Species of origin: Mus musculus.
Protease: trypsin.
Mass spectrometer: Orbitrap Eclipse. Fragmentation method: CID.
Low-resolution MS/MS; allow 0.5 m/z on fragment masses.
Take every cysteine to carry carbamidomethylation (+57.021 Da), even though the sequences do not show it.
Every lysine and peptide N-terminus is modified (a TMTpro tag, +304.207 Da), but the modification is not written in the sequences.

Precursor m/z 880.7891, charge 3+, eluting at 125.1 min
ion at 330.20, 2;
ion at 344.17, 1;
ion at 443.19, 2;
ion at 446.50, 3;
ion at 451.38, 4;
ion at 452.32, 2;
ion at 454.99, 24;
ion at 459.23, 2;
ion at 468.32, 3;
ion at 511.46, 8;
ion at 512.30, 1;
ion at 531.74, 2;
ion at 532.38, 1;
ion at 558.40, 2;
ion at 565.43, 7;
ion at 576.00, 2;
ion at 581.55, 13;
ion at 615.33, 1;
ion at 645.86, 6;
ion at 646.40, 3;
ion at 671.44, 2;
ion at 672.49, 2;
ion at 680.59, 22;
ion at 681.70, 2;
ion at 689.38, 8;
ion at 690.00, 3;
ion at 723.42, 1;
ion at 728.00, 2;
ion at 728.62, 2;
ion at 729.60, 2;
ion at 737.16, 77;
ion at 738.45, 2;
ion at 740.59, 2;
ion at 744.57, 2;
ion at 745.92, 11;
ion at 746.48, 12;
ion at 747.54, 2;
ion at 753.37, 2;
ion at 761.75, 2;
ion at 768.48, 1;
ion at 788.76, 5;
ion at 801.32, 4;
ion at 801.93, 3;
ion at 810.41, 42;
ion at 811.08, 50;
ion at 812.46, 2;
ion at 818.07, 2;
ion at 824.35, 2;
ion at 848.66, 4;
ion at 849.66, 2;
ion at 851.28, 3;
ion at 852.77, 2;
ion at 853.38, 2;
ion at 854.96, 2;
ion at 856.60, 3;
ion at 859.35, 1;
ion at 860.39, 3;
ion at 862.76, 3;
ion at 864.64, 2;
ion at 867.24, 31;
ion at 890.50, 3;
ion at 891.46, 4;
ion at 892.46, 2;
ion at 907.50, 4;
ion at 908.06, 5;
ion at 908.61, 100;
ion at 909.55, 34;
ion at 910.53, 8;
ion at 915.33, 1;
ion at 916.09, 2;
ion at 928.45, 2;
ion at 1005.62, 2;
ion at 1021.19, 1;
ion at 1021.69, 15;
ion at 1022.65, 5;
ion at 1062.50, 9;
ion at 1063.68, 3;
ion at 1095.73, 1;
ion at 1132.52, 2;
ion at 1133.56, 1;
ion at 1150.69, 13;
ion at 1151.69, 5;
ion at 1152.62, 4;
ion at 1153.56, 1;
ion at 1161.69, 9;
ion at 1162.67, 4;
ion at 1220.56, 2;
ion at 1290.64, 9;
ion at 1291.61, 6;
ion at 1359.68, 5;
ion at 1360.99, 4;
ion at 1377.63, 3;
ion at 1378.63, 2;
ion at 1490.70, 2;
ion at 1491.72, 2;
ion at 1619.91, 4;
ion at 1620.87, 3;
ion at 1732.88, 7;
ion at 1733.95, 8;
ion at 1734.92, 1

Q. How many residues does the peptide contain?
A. Residue count: 18.

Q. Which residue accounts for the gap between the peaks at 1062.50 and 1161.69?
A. Here the gap is 99.19, a match for valine (V) with its residue mass of 99.07.

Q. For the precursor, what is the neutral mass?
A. Take the m/z, subtract 1.00728, multiply what remains by 3, and you get 2639.345 Da.

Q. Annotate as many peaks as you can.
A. 451.38: y1 +K; 565.43: y2 +N; 908.61: y5 +PMD; 454.99: y5^2; 1021.69: y6 +L; 511.46: y6^2; 1150.69: y7 +E; 740.59: y10^2 +ESI; 468.32: b1 +Y; 672.49: b3 +FG; 729.60: b4 +G; 1062.50: b7 +FGE; 1161.69: b8 +V; 581.55: b8^2; 1290.64: b9 +E; 645.86: b9^2; 1377.63: b10 +S; 689.38: b10^2; 1490.70: b11 +I; 745.92: b11^2; 1619.91: b12 +E; 810.41: b12^2; 1732.88: b13 +L; 867.24: b13^2; 890.50: y5-18; 891.46: y5-17; 1359.68: b10-18; 737.16: b11-18^2; 680.59: y3 or b10-18^2; 452.32: y1 isotope; 892.46: y5-17 isotope; 909.55: y5 isotope; 1022.65: y6 isotope; 1063.68: b7 isotope; 1151.69: y7 isotope; 1162.67: b8 isotope; 1291.61: b9 isotope; 1378.63: b10 isotope; 1491.72: b11 isotope; 1620.87: b12 isotope; 1733.95: b13 isotope

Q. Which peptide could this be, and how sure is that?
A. YFGGFGEVESIELPMDNK, 0.99

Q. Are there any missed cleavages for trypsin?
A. Zero.

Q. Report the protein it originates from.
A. Heterogeneous nuclear ribonucleoprotein D0 (Hnrnpd, Q60668), residues 201 to 218.